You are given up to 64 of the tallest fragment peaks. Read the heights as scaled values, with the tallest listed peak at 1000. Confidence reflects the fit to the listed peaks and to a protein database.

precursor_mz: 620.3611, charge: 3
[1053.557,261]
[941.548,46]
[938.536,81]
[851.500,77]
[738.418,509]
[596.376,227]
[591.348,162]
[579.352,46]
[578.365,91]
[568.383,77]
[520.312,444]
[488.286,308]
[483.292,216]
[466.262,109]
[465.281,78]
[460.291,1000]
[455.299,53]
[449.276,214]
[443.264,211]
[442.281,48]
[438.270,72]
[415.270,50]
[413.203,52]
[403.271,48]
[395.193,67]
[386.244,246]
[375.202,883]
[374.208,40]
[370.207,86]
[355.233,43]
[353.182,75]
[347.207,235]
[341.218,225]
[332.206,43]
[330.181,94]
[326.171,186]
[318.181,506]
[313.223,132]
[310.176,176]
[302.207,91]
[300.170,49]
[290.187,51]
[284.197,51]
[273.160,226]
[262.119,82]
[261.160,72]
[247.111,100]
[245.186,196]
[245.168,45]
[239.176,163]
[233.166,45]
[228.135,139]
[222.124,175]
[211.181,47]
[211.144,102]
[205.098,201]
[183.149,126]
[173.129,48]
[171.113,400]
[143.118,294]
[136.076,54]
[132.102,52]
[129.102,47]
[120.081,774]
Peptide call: QAIGIIPIDSIFAPIYK - 99%
Modifications: none | Precursor error: +0.6 ppm | Explained intensity: 36% | Bond coverage: 10 of 16 | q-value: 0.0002 | Termini: one end was not made by the enzyme | Order taken from the database: Q1-G4, P7-I8, P14-I15, Y16-K17
Fragment annotation:
ion	m/z
immonium F	120.081
y6	738.418
y4	520.312
y9	1053.557
b6	596.376
b5	483.292
PID internal	326.171
y2	310.176
y5	591.348
b5-NH3	466.262
b6-H2O	578.365
b4	370.207
y8	938.536
b5-H2O	465.281
a6	568.383
y7	851.500
b4-NH3	353.182
immonium Y	136.076
a5	455.299
PIDS internal	413.203
IGI internal	284.197
y1-H2O	129.102
b6-NH3	579.352
AIGI internal	355.233
PIY internal	374.208

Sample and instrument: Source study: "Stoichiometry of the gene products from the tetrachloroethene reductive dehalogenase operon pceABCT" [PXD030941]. Peptides were generated by digestion with trypsin. The data come from Orbitrap Exploris 480.